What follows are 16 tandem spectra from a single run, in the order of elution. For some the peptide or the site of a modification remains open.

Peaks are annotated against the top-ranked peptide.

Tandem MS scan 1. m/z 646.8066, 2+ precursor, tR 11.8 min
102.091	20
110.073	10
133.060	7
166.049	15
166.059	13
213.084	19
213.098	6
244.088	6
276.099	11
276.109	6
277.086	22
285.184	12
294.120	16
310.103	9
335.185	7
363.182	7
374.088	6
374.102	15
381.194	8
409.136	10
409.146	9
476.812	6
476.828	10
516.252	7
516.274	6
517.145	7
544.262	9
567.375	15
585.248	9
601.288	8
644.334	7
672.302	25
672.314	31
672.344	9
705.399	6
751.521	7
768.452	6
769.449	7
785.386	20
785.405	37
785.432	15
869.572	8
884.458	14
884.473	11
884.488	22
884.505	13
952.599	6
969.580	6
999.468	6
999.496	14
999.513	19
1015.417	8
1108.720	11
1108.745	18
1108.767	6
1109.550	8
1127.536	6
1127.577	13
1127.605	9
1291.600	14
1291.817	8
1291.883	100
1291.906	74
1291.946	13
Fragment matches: 166.049 is y1 +M[Oxidation], 294.120 is y2 +Q, 409.136 is y3 +D, 381.194 is b4, 544.262 is b5 +Y, 601.288 is b6 +G, 672.314 is b7 +A, 785.386 is b8 +I, 884.458 is b9 +V, 999.496 is b10 +D, 1127.536 is b11 +Q, 276.099 is y2-H2O, 277.086 is y2-NH3, 516.252 is y9-H2O++, 363.182 is b4-H2O, 1109.550 is b11-H2O, 110.073 is immonium H
Suggested sequence: AATHYGAIVDQM[Oxidation]
Estimated confidence: very strong
Precursor mass error: +9.2 ppm

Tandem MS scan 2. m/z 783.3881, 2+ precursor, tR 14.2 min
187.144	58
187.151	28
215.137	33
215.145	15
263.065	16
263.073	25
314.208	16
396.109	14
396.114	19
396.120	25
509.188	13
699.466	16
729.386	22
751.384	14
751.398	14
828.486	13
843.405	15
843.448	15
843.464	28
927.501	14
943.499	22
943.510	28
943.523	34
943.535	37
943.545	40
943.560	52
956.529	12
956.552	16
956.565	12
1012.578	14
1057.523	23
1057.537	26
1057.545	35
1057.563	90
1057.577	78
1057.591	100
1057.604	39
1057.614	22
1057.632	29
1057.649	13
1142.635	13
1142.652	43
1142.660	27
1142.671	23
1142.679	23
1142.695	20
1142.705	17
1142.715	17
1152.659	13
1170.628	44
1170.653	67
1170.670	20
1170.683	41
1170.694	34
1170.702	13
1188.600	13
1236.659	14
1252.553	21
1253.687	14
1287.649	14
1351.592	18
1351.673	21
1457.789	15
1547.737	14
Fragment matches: 396.109 is y3 +M[Oxidation]DD, 509.188 is y4 +L, 1252.553 is y11, 1351.592 is y12 +V, 215.137 is b2 +TI, 314.208 is b3 +V, 828.486 is b8, 943.523 is b9 +D, 1057.563 is b10 +N, 1170.653 is b11 +L, 1152.659 is b11-H2O, 1253.687 is b12-CH4SO, 187.144 is a2, 1142.652 is a11, 751.384 is prec-CH4SO++
Suggested sequence: TIVLRGSTDNLM[Oxidation]DD
Estimated confidence: strong
Precursor mass error: +13.6 ppm

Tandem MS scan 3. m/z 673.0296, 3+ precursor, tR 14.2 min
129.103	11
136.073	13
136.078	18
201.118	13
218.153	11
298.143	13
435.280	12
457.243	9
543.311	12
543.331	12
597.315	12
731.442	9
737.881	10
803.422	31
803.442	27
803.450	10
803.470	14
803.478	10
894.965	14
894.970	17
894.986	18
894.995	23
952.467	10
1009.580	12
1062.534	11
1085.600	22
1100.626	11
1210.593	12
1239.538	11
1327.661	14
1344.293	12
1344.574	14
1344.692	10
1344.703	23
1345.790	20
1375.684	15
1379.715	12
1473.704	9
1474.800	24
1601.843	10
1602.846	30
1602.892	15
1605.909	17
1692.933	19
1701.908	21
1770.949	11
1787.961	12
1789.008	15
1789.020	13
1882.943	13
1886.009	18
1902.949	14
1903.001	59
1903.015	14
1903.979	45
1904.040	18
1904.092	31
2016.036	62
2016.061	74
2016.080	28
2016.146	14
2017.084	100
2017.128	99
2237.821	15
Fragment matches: 1375.684 is y11, 1474.800 is y12 +V, 737.881 is y12++, 1602.846 is y13 +K, 1701.908 is y14 +V, 1789.008 is y15 +S, 894.970 is y15++, 1903.979 is y16 +D, 952.467 is y16++, 543.311 is b5, 1770.949 is y15-H2O, 1886.009 is y16-H2O, 298.143 is b3-H2O, 201.118 is a2, 2017.084 is prec, 136.078 is immonium Y
Suggested sequence: IDSVKVWPRRPTGEVYD
Estimated confidence: strong
Precursor mass error: +11.9 ppm

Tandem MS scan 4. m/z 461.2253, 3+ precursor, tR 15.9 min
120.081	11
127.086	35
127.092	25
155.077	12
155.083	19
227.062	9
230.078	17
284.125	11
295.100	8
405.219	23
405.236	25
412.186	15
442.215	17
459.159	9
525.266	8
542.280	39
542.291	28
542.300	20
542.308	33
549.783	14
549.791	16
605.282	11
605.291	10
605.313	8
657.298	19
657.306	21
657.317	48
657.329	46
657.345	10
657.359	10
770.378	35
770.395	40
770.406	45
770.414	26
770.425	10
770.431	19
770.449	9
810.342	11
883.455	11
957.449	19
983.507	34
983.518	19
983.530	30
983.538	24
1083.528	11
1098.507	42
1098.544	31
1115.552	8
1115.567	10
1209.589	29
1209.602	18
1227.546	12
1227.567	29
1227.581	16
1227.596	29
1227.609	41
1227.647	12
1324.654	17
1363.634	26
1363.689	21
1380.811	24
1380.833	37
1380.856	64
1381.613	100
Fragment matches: 405.236 is y3 +MVR, 542.291 is y4 +H, 657.317 is y5 +D, 770.395 is y6 +L, 983.507 is y9 +GGV, 1098.544 is y10 +D, 549.783 is y10++, 1227.581 is y11 +E, 1324.654 is y12 +P, 442.215 is y12+++, 155.083 is b2 +GP, 284.125 is b3 +E, 525.266 is y4-NH3, 1209.589 is y11-H2O, 605.291 is y11-H2O++, 127.086 is a2, 230.078 is DGG internal
Suggested sequence: GPEDGGVLDHMVR
Estimated confidence: very strong
Precursor mass error: +6.1 ppm

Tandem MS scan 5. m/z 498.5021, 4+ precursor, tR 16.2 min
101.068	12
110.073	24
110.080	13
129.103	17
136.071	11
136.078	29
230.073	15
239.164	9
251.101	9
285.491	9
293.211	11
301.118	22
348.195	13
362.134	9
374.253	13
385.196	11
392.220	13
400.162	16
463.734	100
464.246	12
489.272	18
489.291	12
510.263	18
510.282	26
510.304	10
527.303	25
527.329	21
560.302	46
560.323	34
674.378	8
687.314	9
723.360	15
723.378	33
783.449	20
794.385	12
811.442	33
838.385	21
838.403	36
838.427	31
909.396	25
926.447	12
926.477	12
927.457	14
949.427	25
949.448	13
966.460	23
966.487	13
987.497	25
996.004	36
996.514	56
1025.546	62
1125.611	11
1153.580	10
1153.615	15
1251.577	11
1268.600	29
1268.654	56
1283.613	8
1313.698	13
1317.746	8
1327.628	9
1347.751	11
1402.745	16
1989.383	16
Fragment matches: 374.253 is y3 +NIK, 489.272 is y4 +D, 560.302 is y5 +A, 723.360 is y6 +Y, 838.403 is y7 +D, 966.460 is y8 +Q, 527.303 is b4, 674.378 is b5 +F, 811.442 is b6 +H, 926.447 is b7 +D, 463.734 is b7++, 1025.546 is b8 +V, 1153.580 is b9 +Q, 385.196 is b9+++, 1268.600 is b10 +D, 129.103 is y1-H2O, 949.427 is y8-NH3, 909.396 is y15-NH3++, 510.282 is b4-NH3, 794.385 is b6-NH3, 1251.577 is b10-NH3, 783.449 is a6, 996.004 is prec++, 230.073 is DN internal, 301.118 is ADN internal, 400.162 is DFH internal, 101.068 is immonium Q, 110.073 is immonium H, 136.078 is immonium Y, 996.514 is prec++ M+1
Suggested sequence: RRVDFHDVQDYADNIK
Estimated confidence: very strong
Precursor mass error: +6.8 ppm

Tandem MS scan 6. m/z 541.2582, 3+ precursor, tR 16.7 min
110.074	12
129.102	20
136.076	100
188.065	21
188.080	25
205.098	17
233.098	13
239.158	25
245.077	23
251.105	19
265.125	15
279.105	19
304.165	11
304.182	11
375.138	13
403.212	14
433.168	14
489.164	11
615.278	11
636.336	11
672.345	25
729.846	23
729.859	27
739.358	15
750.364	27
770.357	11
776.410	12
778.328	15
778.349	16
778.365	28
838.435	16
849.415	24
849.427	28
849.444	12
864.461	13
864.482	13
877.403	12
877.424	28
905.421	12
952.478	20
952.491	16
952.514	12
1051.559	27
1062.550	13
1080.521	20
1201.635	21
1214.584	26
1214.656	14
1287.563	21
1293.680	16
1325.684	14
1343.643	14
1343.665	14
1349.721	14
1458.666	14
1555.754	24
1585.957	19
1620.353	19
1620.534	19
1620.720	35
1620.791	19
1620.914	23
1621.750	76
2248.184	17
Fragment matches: 739.358 is y6, 838.435 is y7 +V, 952.478 is y8 +N, 1051.559 is y9 +V, 1214.584 is y10 +Y, 1343.643 is y11 +E, 672.345 is y11++, 1458.666 is y12 +D, 729.846 is y12++, 279.105 is b2 +YD, 129.102 is y1-H2O, 1325.684 is y11-H2O, 251.105 is a2, 1621.750 is prec, 136.076 is immonium Y
Suggested sequence: YDEYVNVKDFSDK
Estimated confidence: very strong
Precursor mass error: +13.6 ppm

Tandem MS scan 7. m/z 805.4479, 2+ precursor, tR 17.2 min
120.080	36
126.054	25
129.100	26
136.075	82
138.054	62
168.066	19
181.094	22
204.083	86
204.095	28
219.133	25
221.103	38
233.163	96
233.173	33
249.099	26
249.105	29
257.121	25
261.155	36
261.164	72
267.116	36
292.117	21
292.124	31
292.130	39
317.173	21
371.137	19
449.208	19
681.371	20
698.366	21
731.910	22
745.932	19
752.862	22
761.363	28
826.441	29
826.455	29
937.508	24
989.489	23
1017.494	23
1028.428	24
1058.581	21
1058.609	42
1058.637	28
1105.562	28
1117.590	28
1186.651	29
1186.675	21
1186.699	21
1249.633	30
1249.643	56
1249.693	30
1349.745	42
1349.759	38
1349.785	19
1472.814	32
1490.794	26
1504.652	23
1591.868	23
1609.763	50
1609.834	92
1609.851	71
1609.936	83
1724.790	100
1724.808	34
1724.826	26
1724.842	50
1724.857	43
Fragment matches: 1058.609 is y9, 1186.651 is y10 +Q, 1349.745 is y11 +Y, 731.910 is y12++ +L, 261.164 is b2 +FL, 1249.633 is b10, 1490.794 is b12 +KL, 745.932 is b12++, 1117.590 is b9-NH3, 1472.814 is b12-H2O, 233.163 is a2, 120.080 is immonium F, 136.075 is immonium Y
Suggested sequence: FLYQQQGRLDKLT
Estimated confidence: very strong
Precursor mass error: +11.7 ppm

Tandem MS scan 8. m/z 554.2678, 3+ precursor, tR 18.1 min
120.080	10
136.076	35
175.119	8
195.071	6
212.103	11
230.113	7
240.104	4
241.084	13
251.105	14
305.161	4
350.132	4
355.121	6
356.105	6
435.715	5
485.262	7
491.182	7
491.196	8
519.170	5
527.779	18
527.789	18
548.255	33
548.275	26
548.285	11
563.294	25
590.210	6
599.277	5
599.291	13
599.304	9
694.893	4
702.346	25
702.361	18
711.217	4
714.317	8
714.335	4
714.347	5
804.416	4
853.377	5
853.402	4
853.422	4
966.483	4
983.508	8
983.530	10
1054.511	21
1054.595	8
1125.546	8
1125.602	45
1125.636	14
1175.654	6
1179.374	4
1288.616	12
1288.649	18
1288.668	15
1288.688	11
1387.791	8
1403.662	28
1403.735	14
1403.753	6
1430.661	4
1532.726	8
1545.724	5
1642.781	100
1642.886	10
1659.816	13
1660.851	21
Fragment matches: 175.119 is y1 +R, 485.262 is y3 +YF, 599.291 is y4 +N, 714.317 is y5 +D, 435.715 is y6++ +R, 983.508 is y7 +I, 1054.511 is y8 +A, 527.779 is y8++, 1125.602 is y9 +A, 563.294 is y9++, 1288.649 is y10 +Y, 1403.662 is y11 +D, 702.346 is y11++, 1532.726 is y12 +E, 305.161 is y2-NH3, 853.402 is y6-NH3, 966.483 is y7-NH3, 240.104 is b2-H2O, 241.084 is b2-NH3, 355.121 is b3-H2O, 356.105 is b3-NH3, 519.170 is b4-NH3, 590.210 is b5-NH3, 230.113 is a2, 548.255 is prec-H2O+++, 350.132 is DYA internal, 120.080 is immonium F, 136.076 is immonium Y
Suggested sequence: QEDYAAIRDNYFR
Estimated confidence: very strong
Precursor mass error: +10.5 ppm

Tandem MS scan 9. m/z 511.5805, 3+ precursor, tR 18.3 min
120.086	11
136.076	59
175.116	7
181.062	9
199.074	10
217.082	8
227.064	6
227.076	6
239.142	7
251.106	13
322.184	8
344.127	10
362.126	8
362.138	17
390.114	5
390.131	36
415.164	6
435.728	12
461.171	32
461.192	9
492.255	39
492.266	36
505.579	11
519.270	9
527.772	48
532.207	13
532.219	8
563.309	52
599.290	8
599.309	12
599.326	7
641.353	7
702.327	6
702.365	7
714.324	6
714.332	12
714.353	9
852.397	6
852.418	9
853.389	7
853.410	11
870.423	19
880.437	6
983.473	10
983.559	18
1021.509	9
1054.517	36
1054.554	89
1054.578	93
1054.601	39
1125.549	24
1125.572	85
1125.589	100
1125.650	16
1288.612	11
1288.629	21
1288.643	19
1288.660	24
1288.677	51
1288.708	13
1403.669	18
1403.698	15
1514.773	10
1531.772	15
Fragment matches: 175.116 is y1 +R, 322.184 is y2 +F, 599.290 is y4 +NY, 714.324 is y5 +D, 870.423 is y6 +R, 435.728 is y6++, 983.473 is y7 +I, 492.255 is y7++, 1054.554 is y8 +A, 527.772 is y8++, 1125.572 is y9 +A, 563.309 is y9++, 1288.643 is y10 +Y, 1403.669 is y11 +D, 702.327 is y11++, 852.418 is y6-H2O, 853.389 is y6-NH3, 519.270 is y8-NH3++, 227.064 is b2-H2O, 390.131 is b3-H2O, 461.171 is b4-H2O, 532.207 is b5-H2O, 217.082 is a2, 505.579 is prec-H2O+++, 136.076 is immonium Y
Suggested sequence: EDYAAIRDNYFR
Estimated confidence: very strong
Precursor mass error: +9.2 ppm

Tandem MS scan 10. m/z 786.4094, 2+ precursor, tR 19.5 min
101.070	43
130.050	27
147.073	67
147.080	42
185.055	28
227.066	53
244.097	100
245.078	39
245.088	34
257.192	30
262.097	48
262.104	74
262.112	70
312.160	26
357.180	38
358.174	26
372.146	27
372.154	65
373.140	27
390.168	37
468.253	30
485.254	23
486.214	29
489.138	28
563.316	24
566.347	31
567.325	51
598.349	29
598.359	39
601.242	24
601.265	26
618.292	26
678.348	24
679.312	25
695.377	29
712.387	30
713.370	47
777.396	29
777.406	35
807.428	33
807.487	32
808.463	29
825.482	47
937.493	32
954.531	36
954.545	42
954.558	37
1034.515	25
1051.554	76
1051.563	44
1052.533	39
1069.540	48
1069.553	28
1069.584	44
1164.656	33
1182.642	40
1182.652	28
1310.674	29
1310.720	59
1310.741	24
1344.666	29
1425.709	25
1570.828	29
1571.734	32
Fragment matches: 147.073 is y1 +Q, 262.104 is y2 +D, 390.168 is y3 +Q, 618.292 is y5 +DL, 1344.666 is y11, 712.387 is b6, 825.482 is b7 +I, 954.531 is b8 +E, 1069.553 is b9 +D, 1182.642 is b10 +L, 1310.674 is b11 +Q, 1425.709 is b12 +D, 713.370 is b12++, 130.050 is y1-NH3, 244.097 is y2-H2O, 245.078 is y2-NH3, 372.154 is y3-H2O, 373.140 is y3-NH3, 485.254 is y4-H2O, 486.214 is y4-NH3, 601.242 is y5-NH3, 566.347 is b5-H2O, 567.325 is b5-NH3, 695.377 is b6-NH3, 807.487 is b7-H2O, 808.463 is b7-NH3, 937.493 is b8-NH3, 1051.554 is b9-H2O, 1052.533 is b9-NH3, 1164.656 is b10-H2O, 101.070 is a1, 777.396 is prec-H2O++, 357.180 is IDQ internal
Suggested sequence: QVKIDQIEDLQDQ
Estimated confidence: very strong
Precursor mass error: +13.0 ppm

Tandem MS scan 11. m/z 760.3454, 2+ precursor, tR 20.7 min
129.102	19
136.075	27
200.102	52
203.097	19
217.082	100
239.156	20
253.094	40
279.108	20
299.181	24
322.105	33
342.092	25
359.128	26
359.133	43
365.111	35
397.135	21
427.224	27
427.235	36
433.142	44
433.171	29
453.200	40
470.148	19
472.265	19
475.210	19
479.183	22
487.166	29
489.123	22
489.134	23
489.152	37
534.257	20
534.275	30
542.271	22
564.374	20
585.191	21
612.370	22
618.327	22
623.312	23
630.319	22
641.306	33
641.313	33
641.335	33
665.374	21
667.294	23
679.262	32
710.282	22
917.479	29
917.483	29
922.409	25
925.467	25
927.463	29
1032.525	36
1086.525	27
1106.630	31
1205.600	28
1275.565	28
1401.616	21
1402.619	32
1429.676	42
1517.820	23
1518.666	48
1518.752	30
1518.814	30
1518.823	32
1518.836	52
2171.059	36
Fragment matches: 427.235 is y4, 542.271 is y5 +D, 641.335 is y6 +V, 917.479 is y8 +YI, 1032.525 is y9 +D, 1275.565 is y11 +DQ, 623.312 is y6-H2O, 342.092 is b3-H2O, 470.148 is b4-H2O, 585.191 is b5-H2O, 217.082 is a2, 359.128 is DQD internal, 136.075 is immonium Y
Suggested sequence: DEDQDYIVDHSIA
Estimated confidence: very strong
Precursor mass error: +18.9 ppm

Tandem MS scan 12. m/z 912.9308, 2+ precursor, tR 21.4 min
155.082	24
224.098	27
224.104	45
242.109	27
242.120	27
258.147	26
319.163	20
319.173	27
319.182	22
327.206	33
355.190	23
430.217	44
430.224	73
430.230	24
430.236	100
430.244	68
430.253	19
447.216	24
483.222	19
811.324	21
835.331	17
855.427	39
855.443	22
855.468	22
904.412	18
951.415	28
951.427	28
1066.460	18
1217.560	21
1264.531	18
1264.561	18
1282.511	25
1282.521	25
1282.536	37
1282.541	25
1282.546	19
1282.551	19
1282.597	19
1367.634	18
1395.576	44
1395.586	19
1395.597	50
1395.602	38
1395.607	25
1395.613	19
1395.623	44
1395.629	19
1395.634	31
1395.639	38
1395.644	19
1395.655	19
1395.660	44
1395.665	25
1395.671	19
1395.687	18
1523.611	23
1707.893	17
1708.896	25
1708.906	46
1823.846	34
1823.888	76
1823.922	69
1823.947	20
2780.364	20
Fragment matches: 430.230 is y5, 951.415 is b9, 1282.521 is b12 +DTD, 1395.602 is b13 +L, 258.147 is y3-H2O, 904.412 is prec-NH3++
Suggested sequence: GEGDIHENVDTDLPGSLG
Estimated confidence: weak

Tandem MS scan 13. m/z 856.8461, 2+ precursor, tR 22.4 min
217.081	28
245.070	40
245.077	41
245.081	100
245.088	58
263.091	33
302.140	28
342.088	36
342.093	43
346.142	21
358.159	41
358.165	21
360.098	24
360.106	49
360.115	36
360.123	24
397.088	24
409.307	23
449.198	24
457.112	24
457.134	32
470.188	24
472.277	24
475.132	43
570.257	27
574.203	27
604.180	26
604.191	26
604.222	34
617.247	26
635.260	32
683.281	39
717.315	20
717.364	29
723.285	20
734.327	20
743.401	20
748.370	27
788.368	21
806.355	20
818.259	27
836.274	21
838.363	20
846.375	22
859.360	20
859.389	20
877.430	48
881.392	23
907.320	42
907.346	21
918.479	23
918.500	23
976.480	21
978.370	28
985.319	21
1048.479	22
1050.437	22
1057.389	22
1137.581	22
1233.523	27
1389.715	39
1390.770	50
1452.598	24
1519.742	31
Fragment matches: 263.091 is y2 +ED, 836.274 is y7, 907.320 is y8 +A, 978.370 is y9 +A, 358.159 is b3 +LED, 806.355 is b7, 976.480 is b9 +AV, 245.077 is y2-H2O, 360.106 is y3-H2O, 475.132 is y4-H2O, 604.180 is y5-H2O, 818.259 is y7-H2O, 717.315 is b6-H2O, 788.368 is b7-H2O, 859.389 is b8-H2O, 302.140 is TEA internal, 449.198 is FTEA internal
Suggested sequence: LEDFTEAAVDEDDED
Estimated confidence: strong
Precursor mass error: +11.2 ppm

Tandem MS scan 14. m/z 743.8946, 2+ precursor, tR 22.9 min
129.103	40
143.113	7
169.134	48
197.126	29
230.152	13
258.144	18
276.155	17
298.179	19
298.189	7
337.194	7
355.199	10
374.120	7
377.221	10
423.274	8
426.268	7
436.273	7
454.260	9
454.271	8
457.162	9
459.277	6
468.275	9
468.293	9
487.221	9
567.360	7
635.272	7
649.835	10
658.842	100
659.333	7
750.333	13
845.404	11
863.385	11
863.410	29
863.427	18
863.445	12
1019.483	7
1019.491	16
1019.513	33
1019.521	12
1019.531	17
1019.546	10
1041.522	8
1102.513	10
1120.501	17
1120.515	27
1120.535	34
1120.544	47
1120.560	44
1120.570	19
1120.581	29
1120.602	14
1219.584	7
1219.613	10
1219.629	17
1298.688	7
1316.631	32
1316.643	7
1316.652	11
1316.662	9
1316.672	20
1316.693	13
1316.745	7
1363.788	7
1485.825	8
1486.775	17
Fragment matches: 276.155 is y2 +KE, 635.272 is y5 +EET, 750.333 is y6 +D, 863.410 is y7 +L, 1019.491 is y9 +GV, 1120.535 is y10 +T, 1219.613 is y11 +V, 1316.662 is y12 +P, 658.842 is y12++, 468.275 is b5, 258.144 is y2-H2O, 845.404 is y7-H2O, 1102.513 is y10-H2O, 1298.688 is y12-H2O, 649.835 is y12-H2O++, 143.113 is a2, 1486.775 is prec, 298.179 is PVT internal, 355.199 is PVTG internal, 374.120 is DEE internal, 454.271 is PVTGV internal, 567.360 is PVTGVL internal, 659.333 is y12++ M+1
Suggested sequence: GIPVTGVLDEETKE
Estimated confidence: very strong
Precursor mass error: +12.4 ppm

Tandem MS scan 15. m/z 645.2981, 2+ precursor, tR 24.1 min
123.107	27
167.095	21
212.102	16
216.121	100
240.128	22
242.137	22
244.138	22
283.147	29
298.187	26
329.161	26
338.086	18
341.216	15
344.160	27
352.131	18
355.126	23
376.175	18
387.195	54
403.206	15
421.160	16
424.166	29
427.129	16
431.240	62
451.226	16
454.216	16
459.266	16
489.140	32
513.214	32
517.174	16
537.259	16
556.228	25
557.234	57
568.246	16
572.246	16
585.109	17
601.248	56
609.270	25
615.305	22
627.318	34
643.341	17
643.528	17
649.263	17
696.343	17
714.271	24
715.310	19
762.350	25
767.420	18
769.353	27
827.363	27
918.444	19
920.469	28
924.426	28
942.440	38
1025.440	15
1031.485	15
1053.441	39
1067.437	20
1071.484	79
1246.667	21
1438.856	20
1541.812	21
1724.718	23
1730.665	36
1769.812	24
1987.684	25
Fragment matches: 572.246 is b7, 942.440 is b11, 1071.484 is b12 +E, 924.426 is b11-H2O
Suggested sequence: GPGDSASAALDELS
Estimated confidence: strong
Precursor mass error: +2.6 ppm

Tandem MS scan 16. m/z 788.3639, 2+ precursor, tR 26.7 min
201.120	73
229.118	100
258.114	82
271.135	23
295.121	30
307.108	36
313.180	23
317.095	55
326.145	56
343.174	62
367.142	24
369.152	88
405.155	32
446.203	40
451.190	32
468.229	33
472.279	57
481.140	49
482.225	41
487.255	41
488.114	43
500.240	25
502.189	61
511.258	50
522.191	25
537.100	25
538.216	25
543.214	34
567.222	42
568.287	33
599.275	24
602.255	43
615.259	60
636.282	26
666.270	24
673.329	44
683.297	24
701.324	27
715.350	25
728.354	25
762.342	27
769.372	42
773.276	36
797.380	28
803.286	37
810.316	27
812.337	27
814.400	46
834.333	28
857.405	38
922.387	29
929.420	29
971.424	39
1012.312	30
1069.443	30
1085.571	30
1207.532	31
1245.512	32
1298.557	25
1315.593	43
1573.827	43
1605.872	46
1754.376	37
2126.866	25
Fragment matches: 762.342 is y6, 229.118 is b2 +DI, 343.174 is b3 +N, 602.255 is b6 +SDG, 701.324 is b7 +V, 814.400 is b8 +L, 929.420 is b9 +D, 1315.593 is b12 +EQE, 500.240 is y4-H2O, 857.405 is y7-H2O, 326.145 is b3-NH3, 683.297 is b7-H2O, 797.380 is b8-NH3, 1298.557 is b12-NH3, 201.120 is a2, 673.329 is a7, 502.189 is DEQE internal
Suggested sequence: DINSDGVLDEQELE
Estimated confidence: very strong
Precursor mass error: +11.7 ppm

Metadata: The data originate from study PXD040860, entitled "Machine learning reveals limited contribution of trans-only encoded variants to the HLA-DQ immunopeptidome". The sample was taken from Homo sapiens. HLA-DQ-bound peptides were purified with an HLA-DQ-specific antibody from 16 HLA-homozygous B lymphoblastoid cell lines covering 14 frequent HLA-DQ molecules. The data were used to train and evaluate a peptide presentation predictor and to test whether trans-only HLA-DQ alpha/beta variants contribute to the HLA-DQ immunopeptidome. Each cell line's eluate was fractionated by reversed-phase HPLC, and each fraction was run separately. The peptides were not produced by a protease digestion step. The mass spectrometer used for acquisition was TripleTOF 5600.